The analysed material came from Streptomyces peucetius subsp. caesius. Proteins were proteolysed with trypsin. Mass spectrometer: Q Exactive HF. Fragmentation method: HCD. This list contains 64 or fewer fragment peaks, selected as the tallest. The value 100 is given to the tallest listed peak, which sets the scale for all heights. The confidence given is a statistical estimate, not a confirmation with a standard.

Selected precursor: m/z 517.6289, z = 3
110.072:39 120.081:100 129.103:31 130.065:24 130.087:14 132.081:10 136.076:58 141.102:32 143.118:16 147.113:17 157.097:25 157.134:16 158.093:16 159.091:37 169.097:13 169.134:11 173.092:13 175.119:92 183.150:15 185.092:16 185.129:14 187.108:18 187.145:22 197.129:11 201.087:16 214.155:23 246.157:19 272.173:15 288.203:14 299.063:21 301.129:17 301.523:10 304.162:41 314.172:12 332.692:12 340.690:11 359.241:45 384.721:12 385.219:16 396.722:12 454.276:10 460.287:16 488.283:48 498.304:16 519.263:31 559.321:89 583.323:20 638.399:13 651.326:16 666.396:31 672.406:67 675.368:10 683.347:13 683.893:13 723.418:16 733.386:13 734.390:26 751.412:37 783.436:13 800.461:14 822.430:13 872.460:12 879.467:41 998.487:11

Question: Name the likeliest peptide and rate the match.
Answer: SPLREPAQLAELAR, probability 99%

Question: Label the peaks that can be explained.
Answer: internal PA-CO = 141.102, a2 = 157.097, internal LA-CO = 157.134, y1-NH3 = 158.093, internal PA = 169.097, internal AE-CO = 173.092, y1 = 175.119, b2 = 185.092, internal LA = 185.129, internal AE = 201.087, y2 = 246.157, internal LAE = 314.172, b6^2+ = 340.690, y3 = 359.241, b4 = 454.276, y4 = 488.283, y5 = 559.321, b5 = 583.323, y6 = 672.406, y12^2+ = 683.893, y13-H2O^2+ = 723.418, b7-NH3 = 734.390, b7 = 751.412, y7-NH3 = 783.436, y7 = 800.461, b8 = 879.467

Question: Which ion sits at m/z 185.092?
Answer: The signal at m/z 185.092 corresponds to b2, namely the first 2 residues (SP), charge 1+.

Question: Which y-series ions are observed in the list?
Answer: y1, y2, y3, y4, y5, y6, y7 and y12.

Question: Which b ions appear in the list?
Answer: b2, b4, b5, b6, b7 and b8.